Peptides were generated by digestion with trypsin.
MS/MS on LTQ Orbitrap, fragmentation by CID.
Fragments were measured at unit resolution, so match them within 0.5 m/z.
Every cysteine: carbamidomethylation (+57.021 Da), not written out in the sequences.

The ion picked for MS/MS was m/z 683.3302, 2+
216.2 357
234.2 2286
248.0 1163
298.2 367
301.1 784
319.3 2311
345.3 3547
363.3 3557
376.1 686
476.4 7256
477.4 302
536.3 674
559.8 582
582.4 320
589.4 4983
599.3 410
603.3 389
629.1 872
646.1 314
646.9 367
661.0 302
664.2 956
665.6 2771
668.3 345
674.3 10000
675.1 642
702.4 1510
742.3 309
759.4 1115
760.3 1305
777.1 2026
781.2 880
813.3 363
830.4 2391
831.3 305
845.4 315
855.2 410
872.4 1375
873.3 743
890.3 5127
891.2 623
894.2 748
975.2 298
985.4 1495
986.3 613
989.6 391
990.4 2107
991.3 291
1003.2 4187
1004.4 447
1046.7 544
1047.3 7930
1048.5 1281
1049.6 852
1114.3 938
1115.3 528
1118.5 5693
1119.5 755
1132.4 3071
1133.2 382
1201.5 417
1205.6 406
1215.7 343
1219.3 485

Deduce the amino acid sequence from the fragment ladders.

A precursor at m/z 683.3302 with charge 2+ means a neutral mass of 1364.646 Da.

y series from the C-terminal end, starting value H2O + H+ (19.018):
y2 234.2: +215.2 = tentatively K/Q + S, or N + T, order unknown
y3 363.3: +129.1 = E
y4 476.4: +113.1 = L/I
y5 589.4: +113.0 = L/I
y6 702.4: +113.0 = L/I
y7 830.4: +128.0 = K/Q
y8 990.4: +160.0 = C(+57.02)
y9 1047.3: +56.9 = G
y10 1118.5: +71.2 = A
y11 1205.6: +87.1 = S
From the final y ion to the full peptide (MH+): 160.1 = C(+57.02)

b series from the N-terminal end, starting value H+ (1.007):
b2 248.0: +247.0 = tentatively C(+57.02) + S, order unknown
b3 319.3: +71.3 = A
b4 376.1: +56.8 = G
b5 536.3: +160.2 = C(+57.02)
b6 664.2: +127.9 = K/Q
b7 777.1: +112.9 = L/I
b8 890.3: +113.2 = L/I
b9 1003.2: +112.9 = L/I
b10 1132.4: +129.2 = E
b11 1219.3: +86.9 = S
Remaining mass between the last b ion and MH+ - H2O: 128.3 = K/Q

The peptide that matches is CSAGCQIIIESK, with a calculated mass of 1364.643 Da. The masses do not tell L from I or K from Q, so that choice is not read from the ladders.

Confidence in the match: very high, 99%
Assigned peaks:
234.2: y2
363.3: y3
476.4: y4
589.4: y5
702.4: y6
830.4: y7
990.4: y8
1047.3: y9
1118.5: y10
559.8: y10^2
1205.6: y11
603.3: y11^2
248.0: b2
319.3: b3
376.1: b4
536.3: b5
664.2: b6
777.1: b7
890.3: b8
1003.2: b9
1132.4: b10
1219.3: b11
216.2: y2-H2O
813.3: y7-NH3
301.1: b3-H2O
646.1: b6-H2O
759.4: b7-H2O
760.3: b7-NH3
872.4: b8-H2O
985.4: b9-H2O
1114.3: b10-H2O
1201.5: b11-H2O
674.3: precursor-H2O^2
477.4: y4 isotope
831.3: y7 isotope
891.2: b8 isotope
991.3: y8 isotope
1004.4: b9 isotope
1048.5: y9 isotope
1119.5: y10 isotope
1133.2: b10 isotope